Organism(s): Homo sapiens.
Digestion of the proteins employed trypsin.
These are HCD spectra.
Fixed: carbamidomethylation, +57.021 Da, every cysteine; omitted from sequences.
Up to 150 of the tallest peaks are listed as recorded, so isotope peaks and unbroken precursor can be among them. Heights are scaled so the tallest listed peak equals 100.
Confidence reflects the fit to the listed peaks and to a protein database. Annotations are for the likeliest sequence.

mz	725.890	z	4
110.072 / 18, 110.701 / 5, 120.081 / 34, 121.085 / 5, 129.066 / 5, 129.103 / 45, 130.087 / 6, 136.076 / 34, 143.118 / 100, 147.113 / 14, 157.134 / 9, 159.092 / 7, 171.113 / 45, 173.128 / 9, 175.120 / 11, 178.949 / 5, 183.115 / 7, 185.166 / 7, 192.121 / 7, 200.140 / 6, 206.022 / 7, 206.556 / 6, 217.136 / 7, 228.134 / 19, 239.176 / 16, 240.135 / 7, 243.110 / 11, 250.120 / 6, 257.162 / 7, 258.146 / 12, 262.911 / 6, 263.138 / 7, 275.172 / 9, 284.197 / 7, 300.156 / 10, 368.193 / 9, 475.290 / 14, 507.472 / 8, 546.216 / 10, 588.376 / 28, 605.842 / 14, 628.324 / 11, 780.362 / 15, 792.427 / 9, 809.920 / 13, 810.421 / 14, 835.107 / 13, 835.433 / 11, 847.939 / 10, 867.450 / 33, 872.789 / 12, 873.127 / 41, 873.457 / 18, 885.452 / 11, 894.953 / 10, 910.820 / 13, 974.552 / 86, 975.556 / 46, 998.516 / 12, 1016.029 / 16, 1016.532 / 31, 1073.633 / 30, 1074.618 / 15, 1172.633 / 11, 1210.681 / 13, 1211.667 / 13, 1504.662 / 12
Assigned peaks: y1 = 147.11, y2 = 275.17, y4 = 475.29, y5 = 588.38, y9 = 974.55, y10 = 1073.63, y11 = 1210.68, y11²⁺ = 605.84, y14²⁺ = 809.92, y18²⁺ = 1016.03, y24³⁺ = 873.13, y25³⁺ = 910.82, b2 = 171.11, b3 = 284.20, y1-H2O = 129.10, y1-NH3 = 130.09, y2-H2O = 257.16, y2-NH3 = 258.15, a2 = 143.12, internal-GA = 129.07, internal-KA = 200.14, internal-AEV = 300.16, internal-MNYH = 546.22, imm. H = 110.07, imm. Y = 136.08, y14²⁺ isotope = 810.42, y24³⁺ isotope = 873.46, y9 isotope = 975.56, y18²⁺ isotope = 1016.53
Best hit: GLLN[+0.9840]GASQKAEVIMNYHVGETVLSLQK
Reliability: tentative
Alternatives: GLLNGASQKAEVIMNYHVGETVLSLQK selected as M+1 - doubtful; GLLNGASQ[+0.9840]KAEVIMNYHVGETVLSLQK - doubtful
Protein's organism: Homo sapiens; Measured neutral mass: 2899.531 Da